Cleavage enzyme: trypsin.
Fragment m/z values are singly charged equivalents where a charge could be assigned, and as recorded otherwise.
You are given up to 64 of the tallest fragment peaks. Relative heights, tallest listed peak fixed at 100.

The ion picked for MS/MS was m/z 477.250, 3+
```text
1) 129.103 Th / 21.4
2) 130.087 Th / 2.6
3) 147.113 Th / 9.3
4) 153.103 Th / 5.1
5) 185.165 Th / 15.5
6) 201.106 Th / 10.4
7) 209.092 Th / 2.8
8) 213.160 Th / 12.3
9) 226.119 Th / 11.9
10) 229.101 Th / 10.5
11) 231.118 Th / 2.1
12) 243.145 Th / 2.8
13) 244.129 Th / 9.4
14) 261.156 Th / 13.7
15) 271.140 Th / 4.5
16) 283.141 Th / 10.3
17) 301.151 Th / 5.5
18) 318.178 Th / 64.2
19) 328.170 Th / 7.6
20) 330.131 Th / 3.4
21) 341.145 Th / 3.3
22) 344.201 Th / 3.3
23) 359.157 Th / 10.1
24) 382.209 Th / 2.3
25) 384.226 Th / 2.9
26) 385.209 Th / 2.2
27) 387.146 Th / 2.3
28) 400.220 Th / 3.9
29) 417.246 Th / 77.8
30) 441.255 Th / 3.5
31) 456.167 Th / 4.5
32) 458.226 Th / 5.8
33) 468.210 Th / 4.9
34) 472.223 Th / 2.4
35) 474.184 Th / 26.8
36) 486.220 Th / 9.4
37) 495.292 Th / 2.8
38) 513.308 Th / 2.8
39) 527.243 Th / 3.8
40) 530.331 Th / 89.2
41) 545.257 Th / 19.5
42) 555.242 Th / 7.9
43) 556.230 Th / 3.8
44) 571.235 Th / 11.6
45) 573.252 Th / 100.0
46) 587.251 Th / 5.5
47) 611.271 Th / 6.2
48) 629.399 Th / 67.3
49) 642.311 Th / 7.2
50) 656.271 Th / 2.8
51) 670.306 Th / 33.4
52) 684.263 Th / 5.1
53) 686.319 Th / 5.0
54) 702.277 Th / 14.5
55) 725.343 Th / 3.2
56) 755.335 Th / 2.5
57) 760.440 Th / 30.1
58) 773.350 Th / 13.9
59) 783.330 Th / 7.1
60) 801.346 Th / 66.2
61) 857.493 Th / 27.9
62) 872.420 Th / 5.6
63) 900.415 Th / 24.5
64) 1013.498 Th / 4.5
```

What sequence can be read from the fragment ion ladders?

The precursor ion (m/z 477.250, charge 3+) has a neutral mass of 1428.728 Da.

In the y series, reading runs from the C-terminus and begins at water plus a proton (19.018):
y1 147.113: +128.095 = K
y2 261.156: +114.043 = N
y3 318.178: +57.022 = G
y4 417.246: +99.068 = V
y5 530.331: +113.085 = L/I
y6 629.399: +99.068 = V
y7 760.440: +131.041 = M
y8 857.493: +97.053 = P
What remains between the final y ion and the whole peptide (MH+)? 572.24 = a gap that this step does not resolve

b ladder, read from the N-terminal end, beginning with a proton (1.007):
b2 244.129: +243.122 = possibly D + K, or R + S (order not shown)
b3 359.157: +115.028 = D
b4 474.184: +115.027 = D
b5 573.252: +99.068 = V
b6 670.306: +97.054 = P
b7 801.346: +131.040 = M
b8 900.415: +99.069 = V
b9 1013.498: +113.083 = L/I

Together the steps give [gap 243.122]DDVPMVLVGNK, with each open stretch written as its mass. L = Leu or Ile.

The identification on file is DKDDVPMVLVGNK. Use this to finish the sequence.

DK accounts for the 243.122 gap (calc. 243.122).
Total: 1428.728 Da calculated, 1428.728 Da from the precursor.

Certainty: confident
Ion assignments: 129.103 is y(1)-H2O | 130.087 is y(1)-NH3 | 147.113 is y(1) | 185.165 is internal-VL-CO | 201.106 is internal-PM-CO | 213.160 is internal-VL | 226.119 is b(2)-H2O | 229.101 is internal-PM | 231.118 is internal-MV | 243.145 is y(2)-H2O | 244.129 is b(2) | 261.156 is y(2) | 271.140 is internal-VGN | 301.151 is y(3)-NH3 | 318.178 is y(3) | 328.170 is internal-VPM | 330.131 is internal-DDV | 341.145 is b(3)-H2O | 344.201 is internal-MVL | 359.157 is b(3) | 384.226 is internal-LVGN | 400.220 is y(4)-NH3 | 417.246 is y(4) | 441.255 is internal-PMVL | 458.226 is internal-KDDV | 474.184 is b(4) | 513.308 is y(5)-NH3 | 530.331 is y(5) | 545.257 is a(5) | 555.242 is b(5)-H2O | 556.230 is b(5)-NH3 | 573.252 is b(5) | 629.399 is y(6) | 642.311 is a(6) | 670.306 is b(6) | 760.440 is y(7) | 773.350 is a(7) | 783.330 is b(7)-H2O | 801.346 is b(7) | 857.493 is y(8) | 872.420 is a(8) | 900.415 is b(8) | 1013.498 is b(9)